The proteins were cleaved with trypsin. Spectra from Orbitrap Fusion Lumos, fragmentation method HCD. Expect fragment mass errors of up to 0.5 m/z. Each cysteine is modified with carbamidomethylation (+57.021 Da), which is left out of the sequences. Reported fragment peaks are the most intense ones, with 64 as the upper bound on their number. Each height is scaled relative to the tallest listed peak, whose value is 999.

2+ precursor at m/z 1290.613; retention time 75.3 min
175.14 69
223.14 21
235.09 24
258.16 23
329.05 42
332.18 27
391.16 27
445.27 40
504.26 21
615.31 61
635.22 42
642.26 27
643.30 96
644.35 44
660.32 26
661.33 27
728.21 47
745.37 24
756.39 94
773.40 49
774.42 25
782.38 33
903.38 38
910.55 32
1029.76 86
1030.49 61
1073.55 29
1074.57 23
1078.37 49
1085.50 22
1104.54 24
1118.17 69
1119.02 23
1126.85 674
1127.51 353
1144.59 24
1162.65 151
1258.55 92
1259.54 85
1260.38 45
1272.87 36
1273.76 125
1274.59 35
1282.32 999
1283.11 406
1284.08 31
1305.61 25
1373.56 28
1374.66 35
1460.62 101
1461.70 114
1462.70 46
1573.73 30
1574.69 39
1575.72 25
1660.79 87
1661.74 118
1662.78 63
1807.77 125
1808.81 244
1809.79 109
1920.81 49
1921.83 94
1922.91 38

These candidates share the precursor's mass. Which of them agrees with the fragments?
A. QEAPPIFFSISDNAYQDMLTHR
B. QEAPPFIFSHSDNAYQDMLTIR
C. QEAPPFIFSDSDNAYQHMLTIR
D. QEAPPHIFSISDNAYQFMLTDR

D fits best. Matched b and y fragment ions: 8 for A, 7 for B, 7 for C and 23 for D.

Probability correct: 0.99
Peak labels:
175.14  y1
391.16  y3
504.26  y4
635.22  y5
782.38  y6
910.55  y7
1073.55  y8
1144.59  y9
1258.55  y10
1373.56  y11
1460.62  y12
1573.73  y13
1660.79  y14
1807.77  y15
1920.81  y16
1029.76  y17^2
1126.85  y19^2
258.16  b2
329.05  b3
660.32  b6
773.40  b7
1127.51  y9-17
642.26  b6-18
643.30  b6-17
756.39  b7-17
903.38  b8-17
1305.61  b12-17
745.37  a7
644.35  b6-17 13C
774.42  b7 13C
1074.57  y8 13C
1259.54  y10 13C
1461.70  y12 13C